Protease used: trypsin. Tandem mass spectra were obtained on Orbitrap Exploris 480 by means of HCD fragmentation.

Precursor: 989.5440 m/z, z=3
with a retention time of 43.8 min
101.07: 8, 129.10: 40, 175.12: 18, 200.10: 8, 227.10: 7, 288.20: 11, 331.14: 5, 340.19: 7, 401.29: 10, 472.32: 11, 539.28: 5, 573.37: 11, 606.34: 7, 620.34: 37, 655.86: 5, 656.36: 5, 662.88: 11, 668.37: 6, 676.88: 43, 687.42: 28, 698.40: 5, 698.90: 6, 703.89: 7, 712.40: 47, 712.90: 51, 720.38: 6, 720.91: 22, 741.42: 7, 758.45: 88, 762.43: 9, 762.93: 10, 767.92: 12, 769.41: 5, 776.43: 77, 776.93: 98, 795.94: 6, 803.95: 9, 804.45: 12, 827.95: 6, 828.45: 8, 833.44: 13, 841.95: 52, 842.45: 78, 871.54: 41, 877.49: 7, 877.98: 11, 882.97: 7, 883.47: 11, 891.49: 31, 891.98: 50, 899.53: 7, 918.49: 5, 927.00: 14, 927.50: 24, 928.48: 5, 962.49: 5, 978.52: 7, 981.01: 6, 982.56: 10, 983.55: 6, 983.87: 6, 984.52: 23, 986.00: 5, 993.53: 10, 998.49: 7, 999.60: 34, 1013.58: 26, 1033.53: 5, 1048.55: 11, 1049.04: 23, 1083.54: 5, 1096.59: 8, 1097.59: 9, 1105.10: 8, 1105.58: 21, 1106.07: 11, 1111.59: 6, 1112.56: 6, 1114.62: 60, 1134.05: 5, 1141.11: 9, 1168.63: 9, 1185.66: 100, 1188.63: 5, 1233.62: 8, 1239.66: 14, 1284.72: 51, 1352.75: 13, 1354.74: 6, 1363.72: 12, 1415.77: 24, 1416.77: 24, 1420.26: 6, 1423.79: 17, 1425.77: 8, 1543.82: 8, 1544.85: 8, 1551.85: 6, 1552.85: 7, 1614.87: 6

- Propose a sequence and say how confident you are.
  KLSALRTENPELAQMVADQIANTALLR
Estimated confidence: 99%

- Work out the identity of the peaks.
  - 101.07: imm(Q)
- 175.12: y1
- 200.10: internal AQ
- 227.10: internal PE
- 288.20: y2
- 331.14: internal AQM
- 340.19: internal PEL
- 401.29: y3
- 472.32: y4
- 539.28: internal PELAQ
- 573.37: y5
- 620.34: b11^2+
- 668.37: b12-17^2+
- 676.88: b12^2+
- 687.42: y6
- 703.89: b13-17^2+
- 712.40: b13^2+
- 712.90: b13^2+ isotope
- 741.42: y7-17
- 758.45: y7
- 767.92: b14-17^2+
- 776.43: b14^2+
- 776.93: b14^2+ isotope
- 833.44: b15-17^2+
- 841.95: b15^2+
- 842.45: b15^2+ isotope
- 871.54: y8
- 882.97: b16-17^2+
- 883.47: b16-17^2+ isotope
- 891.49: b16^2+
- 891.98: b16^2+ isotope
- 899.53: b8
- 918.49: b17-17^2+
- 927.00: b17^2+
- 927.50: b17^2+ isotope
- 982.56: y9-17
- 983.55: prec-18^3+
- 983.87: prec-17^3+
- 984.52: b18^2+
- 999.60: y9
- 1013.58: b9
- 1048.55: b19^2+
- 1049.04: b19^2+ isotope
- 1097.59: y10-17
- 1114.62: y10
- 1168.63: y11-17
- 1185.66: y11
- 1239.66: b11
- 1284.72: y12
- 1352.75: b12
- 1415.77: y13
- 1416.77: y13 isotope
- 1423.79: b13
- 1543.82: y14
- 1551.85: b14
- 1552.85: b14 isotope
- 1614.87: y15